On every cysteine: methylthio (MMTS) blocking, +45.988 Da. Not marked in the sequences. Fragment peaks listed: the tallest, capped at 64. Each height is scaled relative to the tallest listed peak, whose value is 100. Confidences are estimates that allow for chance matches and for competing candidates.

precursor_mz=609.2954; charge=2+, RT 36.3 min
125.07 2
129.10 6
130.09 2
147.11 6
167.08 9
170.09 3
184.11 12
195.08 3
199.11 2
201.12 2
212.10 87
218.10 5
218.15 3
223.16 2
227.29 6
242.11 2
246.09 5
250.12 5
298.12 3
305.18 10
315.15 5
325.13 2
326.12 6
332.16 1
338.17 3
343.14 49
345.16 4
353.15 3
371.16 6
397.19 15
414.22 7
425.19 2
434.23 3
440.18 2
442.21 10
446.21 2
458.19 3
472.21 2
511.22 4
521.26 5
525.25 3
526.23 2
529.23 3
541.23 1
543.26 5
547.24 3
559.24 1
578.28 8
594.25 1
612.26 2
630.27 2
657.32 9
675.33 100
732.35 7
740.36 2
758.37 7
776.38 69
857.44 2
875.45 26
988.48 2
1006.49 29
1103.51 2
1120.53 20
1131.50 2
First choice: PNMVTPGSESAK
Estimated confidence: very high
Calculated monoisotopic mass: 1216.5758 Da; Cleavages seen: 11 of 11; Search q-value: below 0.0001; From protein: Fructose-bisphosphate aldolase 6, cytosolic (FBA6, Q9SJQ9); Residues: 226-237; Neutral mass: 1216.576 Da; Residues the ladder does not order: none
Peak labels: 129.10 is y1-H2O, 130.09 is y1-NH3, 147.11 is y1, 184.11 is a2, 195.08 is b2-NH3, 199.11 is int. TP, 201.12 is y2-NH3, 212.10 is b2, 218.10 is int. NM-CO, 218.15 is y2, 242.11 is int. PGS, 246.09 is int. NM, 305.18 is y3, 315.15 is a3, 325.13 is b3-H2O, 326.12 is b3-NH3, 332.16 is int. MVT, 338.17 is y7^2, 343.14 is b3, 345.16 is int. NMV, 371.16 is int. PGSE, 414.22 is a4, 425.19 is b4-NH3, 434.23 is y4, 442.21 is b4, 446.21 is int. NMVT, 458.19 is int. PGSES, 521.26 is y5, 525.25 is b5-H2O, 526.23 is b5-NH3, 529.23 is int. PGSESA, 543.26 is b5, 578.28 is y6, 657.32 is y7-H2O, 675.33 is y7, 758.37 is y8-H2O, 776.38 is y8, 857.44 is y9-H2O, 875.45 is y9, 988.48 is y10-H2O, 1006.49 is y10, 1103.51 is y11-NH3, 1120.53 is y11

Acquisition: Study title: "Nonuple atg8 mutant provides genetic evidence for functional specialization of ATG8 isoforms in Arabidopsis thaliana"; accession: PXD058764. Species of origin: Arabidopsis thaliana. Conditions of this sample: strain: Col-0; material: seedlings, 7-day-old; extract: streptavidin pull-down of biotinylated proteins, on-bead trypsin digest. The digestion used trypsin. The fragmentation method was HCD, and the measurements were made on Orbitrap Exploris 480.